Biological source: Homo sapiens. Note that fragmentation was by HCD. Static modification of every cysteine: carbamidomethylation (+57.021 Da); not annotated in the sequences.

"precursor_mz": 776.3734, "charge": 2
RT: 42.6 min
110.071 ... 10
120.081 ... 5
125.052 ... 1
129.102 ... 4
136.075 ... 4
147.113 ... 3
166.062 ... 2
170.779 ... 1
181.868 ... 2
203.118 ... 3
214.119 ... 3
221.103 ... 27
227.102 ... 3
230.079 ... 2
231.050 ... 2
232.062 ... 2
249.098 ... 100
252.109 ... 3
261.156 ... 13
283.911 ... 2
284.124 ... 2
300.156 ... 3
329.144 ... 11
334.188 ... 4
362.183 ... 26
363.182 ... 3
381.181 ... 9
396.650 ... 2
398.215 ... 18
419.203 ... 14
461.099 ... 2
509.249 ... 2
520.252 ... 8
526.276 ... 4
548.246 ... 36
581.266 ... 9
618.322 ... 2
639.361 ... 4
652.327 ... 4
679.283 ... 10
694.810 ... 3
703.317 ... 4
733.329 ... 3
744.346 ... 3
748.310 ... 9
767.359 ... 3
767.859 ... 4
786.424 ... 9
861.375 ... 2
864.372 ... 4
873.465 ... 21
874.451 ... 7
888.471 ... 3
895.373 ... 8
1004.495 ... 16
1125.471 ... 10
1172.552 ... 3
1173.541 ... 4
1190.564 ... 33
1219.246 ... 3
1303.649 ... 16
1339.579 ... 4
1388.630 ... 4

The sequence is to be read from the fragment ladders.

Neutral mass 1550.732 Da (precursor m/z 776.3734, 2+).

Series: y; read from: C-terminus; start: water plus a proton (19.018):
y1 147.113: +128.095 = K
y2 261.156: +114.043 = N
y3 398.215: +137.059 = H
y4 526.276: +128.061 = Q
y5 639.361: +113.085 = L/I
y6 786.424: +147.063 = F
y7 873.465: +87.041 = S
y8 1004.495: +131.030 = M
y(n) 1190.564: +186.069 = a mass that would fit W, or A + D, or E + G
y(n) 1303.649: +113.085 = L/I
Delta (MH+ - last y): 248.09 = a mass that would fit M(+15.99) + T

The b series is read from the N-terminus and starts from a proton (1.007):
b2 249.098: +248.091 = a mass that would fit M(+15.99) + T
b3 362.183: +113.085 = L/I
b4 419.203: +57.020 = G
b5 548.246: +129.043 = E
b6 679.283: +131.037 = M

Sequence with mass gaps: [248.091 Da]LGEMSFLQHNK. Mass does not tell L from I, so L stands for either.

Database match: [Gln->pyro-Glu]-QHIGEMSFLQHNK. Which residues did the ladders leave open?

248.091 = [Gln->pyro-Glu]-QH (calculated 248.091)
The whole peptide comes to 1550.730 Da, against 1550.732 measured.

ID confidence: confident, 99%
Assignments: 110.071 (imm H); 120.081 (imm F); 129.102 (y1-H2O); 147.113 (y1); 221.103 (a2); 249.098 (b2); 252.109 (int(HN)); 261.156 (y2); 300.156 (int(IGE)); 334.188 (a3); 362.183 (b3); 398.215 (y3); 419.203 (b4); 509.249 (y4-NH3); 520.252 (a5); 526.276 (y4); 548.246 (b5); 639.361 (y5); 652.327 (y11++); 679.283 (b6); 694.810 (b12-NH3++); 703.317 (b12++); 748.310 (b7-H2O); 767.359 (parent-H2O++); 767.859 (parent-NH3++); 786.424 (y6); 873.465 (y7); 895.373 (b8-H2O); 1004.495 (y8); 1172.552 (y10-H2O); 1173.541 (y10-NH3); 1190.564 (y10); 1303.649 (y11)